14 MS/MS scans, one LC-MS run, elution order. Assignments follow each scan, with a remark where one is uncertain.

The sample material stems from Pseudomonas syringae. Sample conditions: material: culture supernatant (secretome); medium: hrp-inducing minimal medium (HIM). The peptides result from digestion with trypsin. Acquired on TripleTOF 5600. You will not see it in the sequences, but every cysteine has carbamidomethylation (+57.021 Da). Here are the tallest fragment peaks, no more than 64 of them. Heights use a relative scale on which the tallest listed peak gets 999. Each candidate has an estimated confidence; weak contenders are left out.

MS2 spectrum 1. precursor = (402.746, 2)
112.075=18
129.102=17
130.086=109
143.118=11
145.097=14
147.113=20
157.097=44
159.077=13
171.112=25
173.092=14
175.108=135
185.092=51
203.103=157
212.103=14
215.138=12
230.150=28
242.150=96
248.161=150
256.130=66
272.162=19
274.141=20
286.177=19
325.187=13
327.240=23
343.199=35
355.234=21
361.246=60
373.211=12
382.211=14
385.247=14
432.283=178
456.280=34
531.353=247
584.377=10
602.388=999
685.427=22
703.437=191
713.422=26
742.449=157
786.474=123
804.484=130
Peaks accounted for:
ion	m/z
y1 +K	147.113
y2 +T	248.161
y3 +L	361.246
y4 +A	432.283
b2 +LT	215.138
b3 +A	286.177
b4 +S	373.211
y1-H2O	129.102
y1-NH3	130.086
y2-H2O	230.150
precursor	804.484
Matches:
  LTASALTK | 60%
  LQTTLTK | 30%

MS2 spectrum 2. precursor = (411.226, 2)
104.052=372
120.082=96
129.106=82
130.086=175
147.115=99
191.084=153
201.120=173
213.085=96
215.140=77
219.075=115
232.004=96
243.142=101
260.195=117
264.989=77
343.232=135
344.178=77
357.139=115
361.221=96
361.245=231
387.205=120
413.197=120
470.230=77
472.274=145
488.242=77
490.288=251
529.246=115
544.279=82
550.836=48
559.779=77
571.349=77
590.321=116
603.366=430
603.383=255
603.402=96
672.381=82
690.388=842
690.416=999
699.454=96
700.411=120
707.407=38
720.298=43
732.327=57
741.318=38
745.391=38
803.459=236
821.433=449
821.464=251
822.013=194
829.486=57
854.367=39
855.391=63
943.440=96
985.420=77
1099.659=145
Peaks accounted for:
ion	m/z
y1 +K	147.115
y2 +L	260.195
y3 +T	361.245
y4 +E	490.288
y5 +L	603.366
y6 +S	690.416
y1-NH3	130.086
y3-H2O	343.232
y4-H2O	472.274
y6-H2O	672.381
a2	191.084
immonium M	104.052
Matches:
  MSLETLK | 98%
Chemical formula: C35H64N8O12S; Cleavages seen: 6 of 6; From protein: DUF3757 domain-containing protein (YA0595_18875, A0AAW4E3I9)

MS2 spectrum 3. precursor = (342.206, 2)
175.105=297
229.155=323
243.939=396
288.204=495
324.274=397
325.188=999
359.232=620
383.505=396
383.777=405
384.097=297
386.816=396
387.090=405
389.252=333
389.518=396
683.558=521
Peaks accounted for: none
Matches: unknown

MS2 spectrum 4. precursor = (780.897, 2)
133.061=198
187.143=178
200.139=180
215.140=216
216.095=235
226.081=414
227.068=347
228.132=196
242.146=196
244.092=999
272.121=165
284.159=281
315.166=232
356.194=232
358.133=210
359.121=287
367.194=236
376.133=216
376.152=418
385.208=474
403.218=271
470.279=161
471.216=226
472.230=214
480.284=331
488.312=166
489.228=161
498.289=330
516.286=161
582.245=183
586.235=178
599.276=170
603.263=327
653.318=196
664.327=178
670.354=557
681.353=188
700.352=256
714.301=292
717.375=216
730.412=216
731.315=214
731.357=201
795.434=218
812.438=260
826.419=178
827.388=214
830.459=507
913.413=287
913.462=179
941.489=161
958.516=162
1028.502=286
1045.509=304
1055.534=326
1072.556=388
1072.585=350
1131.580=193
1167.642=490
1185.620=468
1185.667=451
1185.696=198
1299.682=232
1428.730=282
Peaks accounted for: none
Matches: unidentified

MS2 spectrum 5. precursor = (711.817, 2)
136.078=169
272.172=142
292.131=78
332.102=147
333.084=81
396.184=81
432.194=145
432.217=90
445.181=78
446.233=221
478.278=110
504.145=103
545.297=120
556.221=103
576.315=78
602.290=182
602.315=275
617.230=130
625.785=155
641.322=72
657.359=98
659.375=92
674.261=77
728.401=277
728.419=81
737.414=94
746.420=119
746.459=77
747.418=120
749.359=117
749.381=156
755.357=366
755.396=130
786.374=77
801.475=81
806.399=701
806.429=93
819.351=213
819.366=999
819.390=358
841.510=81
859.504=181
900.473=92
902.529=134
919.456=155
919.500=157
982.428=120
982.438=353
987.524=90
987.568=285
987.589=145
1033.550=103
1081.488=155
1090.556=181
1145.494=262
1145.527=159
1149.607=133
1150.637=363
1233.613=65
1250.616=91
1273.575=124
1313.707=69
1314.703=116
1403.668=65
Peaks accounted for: none
Matches: unidentified

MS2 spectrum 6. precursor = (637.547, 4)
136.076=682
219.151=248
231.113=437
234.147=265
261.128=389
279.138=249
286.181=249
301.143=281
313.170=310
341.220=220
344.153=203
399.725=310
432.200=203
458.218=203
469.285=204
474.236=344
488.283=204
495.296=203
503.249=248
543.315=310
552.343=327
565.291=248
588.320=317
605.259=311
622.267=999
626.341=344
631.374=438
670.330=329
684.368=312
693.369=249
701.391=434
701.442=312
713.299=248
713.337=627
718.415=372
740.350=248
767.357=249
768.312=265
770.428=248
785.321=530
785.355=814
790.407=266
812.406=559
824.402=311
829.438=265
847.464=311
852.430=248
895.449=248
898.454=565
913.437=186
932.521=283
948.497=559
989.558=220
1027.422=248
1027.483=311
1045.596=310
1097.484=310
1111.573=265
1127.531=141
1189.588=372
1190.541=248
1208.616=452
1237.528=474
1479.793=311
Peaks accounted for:
ion	m/z
y6	785.355
y8 +EI	1027.483
y9 +Y	1190.541
b6	713.337
b7 +V	812.406
y5-NH3	605.259
b8-H2O	895.449
b13-H2O 2+	670.330
immonium Y	136.076
Matches:
  KPDDWAVTGTAQSYEIYGCMVR | 90%
Chemical formula: C111H167N29O36S2; Cleavages seen: 5 of 21

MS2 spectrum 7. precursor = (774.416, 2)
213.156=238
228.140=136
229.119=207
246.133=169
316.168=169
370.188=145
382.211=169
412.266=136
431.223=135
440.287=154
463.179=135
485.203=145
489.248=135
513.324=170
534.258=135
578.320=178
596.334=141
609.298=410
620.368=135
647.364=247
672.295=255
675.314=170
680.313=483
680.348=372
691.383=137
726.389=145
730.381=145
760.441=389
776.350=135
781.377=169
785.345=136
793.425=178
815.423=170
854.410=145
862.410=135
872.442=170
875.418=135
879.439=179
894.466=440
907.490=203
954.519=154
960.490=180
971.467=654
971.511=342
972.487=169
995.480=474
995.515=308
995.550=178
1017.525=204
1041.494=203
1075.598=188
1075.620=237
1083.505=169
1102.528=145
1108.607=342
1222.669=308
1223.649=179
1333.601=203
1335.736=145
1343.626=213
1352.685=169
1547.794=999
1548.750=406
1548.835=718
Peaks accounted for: none
Matches: not identified

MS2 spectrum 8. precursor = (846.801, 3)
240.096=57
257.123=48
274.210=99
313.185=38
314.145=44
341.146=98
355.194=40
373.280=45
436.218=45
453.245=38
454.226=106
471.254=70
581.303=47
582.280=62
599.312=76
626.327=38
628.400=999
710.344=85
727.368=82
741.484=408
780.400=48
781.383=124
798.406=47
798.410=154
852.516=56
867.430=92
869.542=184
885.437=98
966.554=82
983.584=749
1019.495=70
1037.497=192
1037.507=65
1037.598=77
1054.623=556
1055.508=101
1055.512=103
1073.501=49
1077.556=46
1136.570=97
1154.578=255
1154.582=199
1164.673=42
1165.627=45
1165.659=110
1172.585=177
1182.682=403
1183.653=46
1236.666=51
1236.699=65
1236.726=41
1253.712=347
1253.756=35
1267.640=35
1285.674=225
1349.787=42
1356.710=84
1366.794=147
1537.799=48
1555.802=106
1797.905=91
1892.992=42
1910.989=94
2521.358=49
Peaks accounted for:
ion	m/z
b2 +QQ	257.123
b4 +TL	471.254
b5 +Q	599.312
b6 +Q	727.368
b7 +A	798.410
b8 +S	885.437
b2-NH3	240.096
b3-NH3	341.146
b4-H2O	453.245
b4-NH3	454.226
b5-H2O	581.303
b5-NH3	582.280
b6-NH3	710.344
b7-H2O	780.400
b7-NH3	781.383
b8-H2O	867.430
b10-H2O	1055.512
Matches:
  QQTLQQASTSILAQANQLPSAVLK | 90%
Chemical formula: C109H188N32O37; Cleavages seen: 6 of 23; From protein: Flagellin (Psyr_3466, Q4ZQS4)

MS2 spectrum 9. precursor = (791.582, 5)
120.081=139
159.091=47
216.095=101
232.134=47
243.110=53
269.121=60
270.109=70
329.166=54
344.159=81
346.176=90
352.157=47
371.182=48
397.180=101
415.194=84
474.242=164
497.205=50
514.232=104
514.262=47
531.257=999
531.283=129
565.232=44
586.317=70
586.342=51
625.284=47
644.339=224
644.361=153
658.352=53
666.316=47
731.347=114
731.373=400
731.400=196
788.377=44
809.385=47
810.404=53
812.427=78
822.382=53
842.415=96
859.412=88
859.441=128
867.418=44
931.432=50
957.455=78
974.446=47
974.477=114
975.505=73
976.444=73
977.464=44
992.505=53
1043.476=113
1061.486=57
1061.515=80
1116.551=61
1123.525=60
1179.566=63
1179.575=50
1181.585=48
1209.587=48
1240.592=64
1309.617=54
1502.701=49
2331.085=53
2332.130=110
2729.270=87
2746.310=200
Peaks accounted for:
ion	m/z
y4	474.242
y5 +G	531.257
y6 +I	644.339
y7 +S	731.373
y8 +Q	859.441
y9 +D	974.477
y10 +S	1061.486
b3 +GAN	243.110
b4 +T	344.159
b5 +A	415.194
b14	1502.701
b24 2+	1309.617
b26 +AG	2746.310
y5-NH3	514.232
y8-NH3	842.415
y9-NH3	957.455
y10-H2O	1043.476
b5-H2O	397.180
b7-H2O	625.284
b9-NH3	810.404
b26-NH3	2729.270
internal-PGD	270.109
immonium F	120.081
Matches:
  GANTALDALYHFNNPGDMLRPYVSAGFSDQSIGQNGR | 90%
Chemical formula: C171H257N51O56S; Cleavages seen: 13 of 36; From protein: OmpA family protein (YA0595_07895, A0AAW4DW74)

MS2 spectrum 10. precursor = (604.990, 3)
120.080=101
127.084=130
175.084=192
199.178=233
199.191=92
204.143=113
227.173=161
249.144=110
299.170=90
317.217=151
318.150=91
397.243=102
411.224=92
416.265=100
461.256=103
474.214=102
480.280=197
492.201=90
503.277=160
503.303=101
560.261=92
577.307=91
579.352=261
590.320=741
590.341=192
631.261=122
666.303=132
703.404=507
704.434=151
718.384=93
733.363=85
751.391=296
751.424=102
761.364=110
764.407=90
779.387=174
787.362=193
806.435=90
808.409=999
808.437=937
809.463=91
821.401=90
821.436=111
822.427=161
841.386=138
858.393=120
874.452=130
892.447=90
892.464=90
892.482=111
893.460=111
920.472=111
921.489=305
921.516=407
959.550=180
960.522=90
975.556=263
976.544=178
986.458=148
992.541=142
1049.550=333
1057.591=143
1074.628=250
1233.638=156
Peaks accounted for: none
Matches: unassigned

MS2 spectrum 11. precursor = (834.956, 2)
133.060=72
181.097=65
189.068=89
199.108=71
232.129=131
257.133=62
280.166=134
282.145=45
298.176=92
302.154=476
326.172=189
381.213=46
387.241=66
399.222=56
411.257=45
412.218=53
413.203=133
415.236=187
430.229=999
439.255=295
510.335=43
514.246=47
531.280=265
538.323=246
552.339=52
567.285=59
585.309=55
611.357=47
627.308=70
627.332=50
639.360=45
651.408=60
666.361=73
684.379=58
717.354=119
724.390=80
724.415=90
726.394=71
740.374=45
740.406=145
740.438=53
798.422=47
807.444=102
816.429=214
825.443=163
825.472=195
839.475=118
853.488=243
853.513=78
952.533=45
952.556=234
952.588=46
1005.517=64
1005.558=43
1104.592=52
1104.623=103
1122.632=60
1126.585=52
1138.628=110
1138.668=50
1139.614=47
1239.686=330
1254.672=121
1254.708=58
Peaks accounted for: none
Matches: none found

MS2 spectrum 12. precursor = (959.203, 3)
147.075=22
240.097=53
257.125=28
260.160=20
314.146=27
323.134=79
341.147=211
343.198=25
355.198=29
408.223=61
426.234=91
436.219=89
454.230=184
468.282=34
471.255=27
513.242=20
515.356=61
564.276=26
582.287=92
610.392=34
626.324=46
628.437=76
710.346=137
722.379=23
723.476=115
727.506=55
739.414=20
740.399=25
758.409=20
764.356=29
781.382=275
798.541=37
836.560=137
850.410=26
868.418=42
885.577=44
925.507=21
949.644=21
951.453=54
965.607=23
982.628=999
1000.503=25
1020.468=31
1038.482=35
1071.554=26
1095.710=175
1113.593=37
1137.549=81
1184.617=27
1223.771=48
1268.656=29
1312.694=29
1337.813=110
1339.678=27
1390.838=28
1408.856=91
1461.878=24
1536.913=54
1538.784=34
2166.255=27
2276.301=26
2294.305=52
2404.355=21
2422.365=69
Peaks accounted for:
ion	m/z
y1 +Q	147.075
y2 +L	260.160
y21	2166.255
y22 +Q	2294.305
y23 +Q	2422.365
b2 +[Gln->pyro-Glu]-QQ	240.097
b3 +T	341.147
b4 +L	454.230
b5 +Q	582.287
b6 +Q	710.346
b7 +A	781.382
b8 +S	868.418
y22-H2O	2276.301
y23-H2O	2404.355
b3-H2O	323.134
b4-H2O	436.219
b5-H2O	564.276
b7-NH3	764.356
b8-H2O	850.410
b9-H2O	951.453
b10-H2O	1038.482
a4	426.234
internal-QAN	314.146
internal-QTL	343.198
internal-PSAV	355.198
internal-PSAVL	468.282
internal-QTLQ	471.255
Matches:
  [Gln->pyro-Glu]-QQTLQQASTSILAQANQLPSAVLKLLQ | 90%
Chemical formula: C126H215N35O41; Cleavages seen: 9 of 26; From protein: Flagellin (Psyr_3466, Q4ZQS4)

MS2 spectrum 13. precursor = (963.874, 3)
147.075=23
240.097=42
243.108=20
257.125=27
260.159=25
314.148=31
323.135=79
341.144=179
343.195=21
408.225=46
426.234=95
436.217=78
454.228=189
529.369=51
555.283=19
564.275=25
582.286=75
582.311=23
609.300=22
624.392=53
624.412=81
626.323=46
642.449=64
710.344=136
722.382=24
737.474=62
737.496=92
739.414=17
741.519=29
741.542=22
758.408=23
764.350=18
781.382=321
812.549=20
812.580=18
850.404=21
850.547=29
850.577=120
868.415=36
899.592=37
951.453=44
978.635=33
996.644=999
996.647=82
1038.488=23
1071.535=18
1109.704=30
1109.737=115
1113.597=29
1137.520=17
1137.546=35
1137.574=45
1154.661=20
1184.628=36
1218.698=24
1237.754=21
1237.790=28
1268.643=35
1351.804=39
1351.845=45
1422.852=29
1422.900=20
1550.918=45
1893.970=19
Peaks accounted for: none
Matches: no reliable match

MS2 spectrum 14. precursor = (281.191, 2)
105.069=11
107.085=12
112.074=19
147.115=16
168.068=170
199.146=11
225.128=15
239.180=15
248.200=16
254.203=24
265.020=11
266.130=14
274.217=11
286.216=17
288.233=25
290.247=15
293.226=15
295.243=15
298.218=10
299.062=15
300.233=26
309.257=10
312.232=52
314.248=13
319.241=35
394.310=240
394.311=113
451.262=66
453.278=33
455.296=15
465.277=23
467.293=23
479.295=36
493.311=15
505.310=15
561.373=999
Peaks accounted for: none
Matches: no confident match